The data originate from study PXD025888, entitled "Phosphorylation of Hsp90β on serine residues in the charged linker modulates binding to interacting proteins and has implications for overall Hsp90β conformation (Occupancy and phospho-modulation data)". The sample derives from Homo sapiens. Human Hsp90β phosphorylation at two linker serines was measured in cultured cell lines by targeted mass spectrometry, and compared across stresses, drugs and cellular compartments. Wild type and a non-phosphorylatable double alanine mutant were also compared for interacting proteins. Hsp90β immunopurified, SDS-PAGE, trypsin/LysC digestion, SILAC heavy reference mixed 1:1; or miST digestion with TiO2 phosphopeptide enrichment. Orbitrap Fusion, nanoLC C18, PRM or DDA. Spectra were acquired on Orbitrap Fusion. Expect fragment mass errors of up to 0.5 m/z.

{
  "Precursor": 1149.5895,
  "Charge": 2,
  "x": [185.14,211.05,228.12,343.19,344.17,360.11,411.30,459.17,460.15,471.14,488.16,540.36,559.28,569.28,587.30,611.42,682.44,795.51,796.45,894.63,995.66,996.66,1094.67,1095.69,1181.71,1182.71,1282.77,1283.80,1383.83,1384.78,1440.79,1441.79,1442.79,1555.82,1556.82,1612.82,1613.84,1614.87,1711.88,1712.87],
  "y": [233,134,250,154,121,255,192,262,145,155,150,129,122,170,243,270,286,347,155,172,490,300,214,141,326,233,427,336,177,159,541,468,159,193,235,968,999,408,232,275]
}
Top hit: VQDDEVGDGTTSVTVLAAELLR(+10.01), confident
Modifications: a heavy SILAC label on R22
Formula: C90[13C]6H162N22[15N]4O38
Share of listed intensity explained: 83%
Backbone bonds with an ion: 18 of 21
Observed mass: 2297.164 Da
Residues whose order the peaks leave open: V1-Q2, D4-E5
Identified fragments:
| m/z | ion |
|---|---|
| 185.14 | y1 |
| 411.30 | y3 |
| 540.36 | y4 |
| 611.42 | y5 |
| 682.44 | y6 |
| 795.51 | y7 |
| 894.63 | y8 |
| 995.66 | y9 |
| 1094.67 | y10 |
| 1181.71 | y11 |
| 1282.77 | y12 |
| 1383.83 | y13 |
| 1440.79 | y14 |
| 1555.82 | y15 |
| 1612.82 | y16 |
| 1711.88 | y17 |
| 228.12 | b2 |
| 343.19 | b3 |
| 587.30 | b5 |
| 211.05 | b2-NH3 |
| 569.28 | b5-H2O |
| 559.28 | a5 |
| 796.45 | y7 M+1 |
| 996.66 | y9 M+1 |
| 1095.69 | y10 M+1 |
| 1182.71 | y11 M+1 |
| 1283.80 | y12 M+1 |
| 1384.78 | y13 M+1 |
| 1441.79 | y14 M+1 |
| 1613.84 | y16 M+1 |
| 1712.87 | y17 M+1 |